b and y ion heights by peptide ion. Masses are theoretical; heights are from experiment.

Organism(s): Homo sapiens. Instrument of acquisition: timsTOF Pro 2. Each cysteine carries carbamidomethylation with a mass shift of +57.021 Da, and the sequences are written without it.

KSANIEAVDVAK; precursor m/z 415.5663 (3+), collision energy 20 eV
266.160 42 y5^2+
317.218 33 y3
322.174 30 b6^2+
401.214 49 b4
422.742 27 y8^2+
432.245 52 y4
464.740 39 b9^2+
514.298 98 b5
515.282 32 y10^2+
531.314 78 y5
602.351 100 y6
643.341 44 b6
714.378 28 b7
731.393 58 y7
844.477 21 y8
928.473 30 b9

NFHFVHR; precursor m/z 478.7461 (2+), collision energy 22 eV
312.178 77 y2
399.178 41 b3
411.246 56 y3
546.246 42 b4
558.315 53 y4
645.314 38 b5
695.374 100 y5
782.373 23 b6

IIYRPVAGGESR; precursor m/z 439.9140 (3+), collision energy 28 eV
262.151 67 y2
386.701 79 y8^2+
448.215 52 y4
464.752 90 y9^2+
505.237 51 y5
546.283 100 y10^2+
576.274 86 y6
602.825 93 y11^2+
675.342 55 y7
742.461 76 b6
772.395 47 y8
870.520 48 b8

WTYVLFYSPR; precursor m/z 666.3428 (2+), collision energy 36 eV
288.134 64 b2
451.198 100 b3
522.267 84 y4
550.266 15 b4
669.336 44 y5
782.420 37 y6
881.488 24 y7
1044.551 61 y8
1145.599 38 y9